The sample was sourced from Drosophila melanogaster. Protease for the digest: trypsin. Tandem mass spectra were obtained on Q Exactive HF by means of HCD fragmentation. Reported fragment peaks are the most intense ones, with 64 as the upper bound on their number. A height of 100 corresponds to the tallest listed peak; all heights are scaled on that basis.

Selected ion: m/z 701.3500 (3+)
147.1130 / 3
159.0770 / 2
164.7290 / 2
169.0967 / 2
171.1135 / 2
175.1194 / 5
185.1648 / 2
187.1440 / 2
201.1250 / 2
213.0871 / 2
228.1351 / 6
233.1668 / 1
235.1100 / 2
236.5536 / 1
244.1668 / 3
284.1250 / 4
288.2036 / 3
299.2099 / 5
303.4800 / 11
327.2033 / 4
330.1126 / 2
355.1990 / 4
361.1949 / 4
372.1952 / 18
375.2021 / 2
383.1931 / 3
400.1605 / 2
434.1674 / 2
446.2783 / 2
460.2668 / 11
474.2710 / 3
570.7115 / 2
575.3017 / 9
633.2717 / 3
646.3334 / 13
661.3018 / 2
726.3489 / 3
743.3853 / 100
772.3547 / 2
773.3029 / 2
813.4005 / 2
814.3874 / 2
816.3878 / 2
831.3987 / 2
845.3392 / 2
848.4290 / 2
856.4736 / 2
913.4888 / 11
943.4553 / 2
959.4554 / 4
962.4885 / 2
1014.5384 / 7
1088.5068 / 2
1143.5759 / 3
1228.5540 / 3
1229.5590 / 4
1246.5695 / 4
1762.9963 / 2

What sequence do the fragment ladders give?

Precursor (3+) at m/z 701.3500: neutral mass 2101.028 Da.

y ladder (C-terminus first), start = water + proton (19.018):
y1 175.1194: +156.1016 = R
y2 361.1949: +186.0755 = W
y3 460.2668: +99.0719 = V
y4 575.3017: +115.0349 = D
y5 646.3334: +71.0317 = A
y6 743.3853: +97.0519 = P
y7 856.4736: +113.0883 = L/I
y8 913.4888: +57.0152 = G
y9 1014.5384: +101.0496 = T
y10 1143.5759: +129.0375 = E
Mass difference, last y ion to MH+: 958.46 = an unassigned stretch

Take a proton (1.007) as the start and read the b series from the N-terminus:
b2 171.1135: +170.1062 = a gap consistent with A + V, or G + L/I
b3 228.1351: +57.0216 = G
b4 327.2033: +99.0682 = V
b5 474.2710: +147.0677 = F
b? 831.3987: +357.1277 = an unassigned stretch
b? 959.4554: +128.0567 = Q
b? 1088.5068: +129.0514 = E
b? 1246.5695: +158.0627 = a gap consistent with A + S, or G + T

That gives [170.1062 Da]GVF[357.1277 Da]QETGLPADVWR; these steps do not settle the rest. Leu and Ile weigh the same, so both are written L.

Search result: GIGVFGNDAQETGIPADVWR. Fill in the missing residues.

170.1062: GI, 170.106 by calculation
357.1277: GNDA, 357.128 by calculation
Calculated mass 2101.023 Da; observed 2101.028 Da.

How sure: firm
Peak labels: y1 at 175.1194; y2 at 361.1949; y3 at 460.2668; y4 at 575.3017; y5 at 646.3334; y6 at 743.3853; y6(2+) at 372.1952; y7 at 856.4736; y8 at 913.4888; y9 at 1014.5384; y10 at 1143.5759; b2 at 171.1135; b3 at 228.1351; b4 at 327.2033; b5 at 474.2710; b9 at 831.3987; b10 at 959.4554; b11 at 1088.5068; b13 at 1246.5695; y6-NH3 at 726.3489; b9-H2O at 813.4005; b13-H2O at 1228.5540; b13-NH3 at 1229.5590; a4 at 299.2099; a5 at 446.2783; internal TG at 159.0770; internal PA at 169.0967; internal PAD at 284.1250; internal PADV at 383.1931; internal FGND at 434.1674